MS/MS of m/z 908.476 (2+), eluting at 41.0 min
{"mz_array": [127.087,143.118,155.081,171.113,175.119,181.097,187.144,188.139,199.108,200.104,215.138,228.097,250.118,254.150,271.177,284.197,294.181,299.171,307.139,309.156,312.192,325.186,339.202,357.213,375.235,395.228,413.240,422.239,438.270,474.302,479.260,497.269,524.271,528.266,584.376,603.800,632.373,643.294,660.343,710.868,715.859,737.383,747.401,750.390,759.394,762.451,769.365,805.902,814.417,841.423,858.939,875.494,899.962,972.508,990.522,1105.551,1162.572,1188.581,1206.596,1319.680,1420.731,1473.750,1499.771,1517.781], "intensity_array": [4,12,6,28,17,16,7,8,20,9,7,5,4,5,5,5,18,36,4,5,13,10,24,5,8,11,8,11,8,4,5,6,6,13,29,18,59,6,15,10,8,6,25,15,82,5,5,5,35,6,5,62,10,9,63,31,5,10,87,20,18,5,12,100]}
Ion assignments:
175.119  y1
375.235  y3
474.302  y4
632.373  y6
747.401  y7
875.494  y8
990.522  y9
1105.551  y10
1206.596  y11
603.800  y11^2
1319.680  y12
660.343  y12^2
1420.731  y13
710.868  y13^2
1517.781  y14
759.394  y14^2
858.939  y16^2
171.113  b2
299.171  b3
497.269  b5
972.508  y9-H2O
1188.581  y11-H2O
1499.771  y14-H2O
750.390  y14-H2O^2
814.417  y15-H2O^2
479.260  b5-H2O
143.118  a2
271.177  a3
899.962  parent-NH3^2
181.097  PT-H2O internal
187.144  TI-CO internal
199.108  PT internal
200.104  AQ internal
215.138  TI internal
294.181  PTI-H2O internal
312.192  PTI internal
413.240  PTIT internal
528.266  PTITD internal
643.294  PTITDN(+0.98) internal
Interpretation: VAQPTITDN(+0.98)KDGTVTVR (0.99)
Modified residues: deamidation on N9 | Molecular formula: C76H130N22O29 | Monoisotopic mass: 1814.9374 Da | Matched intensity: 83% | Backbone bonds with an ion: 14 of 16 | Protein's organism: Homo sapiens | Precursor neutral mass: 1814.937 Da | Order not fixed by the main ion series: G12-T13, T15-V16

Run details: The sample originates from Homo sapiens. Recorded for this sample: clinical group: histologically normal; time: adult; material: urinary bladder; extract: SDS-PAGE gel protein fractionation; method: gel fractionation, LTQ Orbitrap Elite; fraction: 08. The protease here was trypsin. Fragmentation: HCD.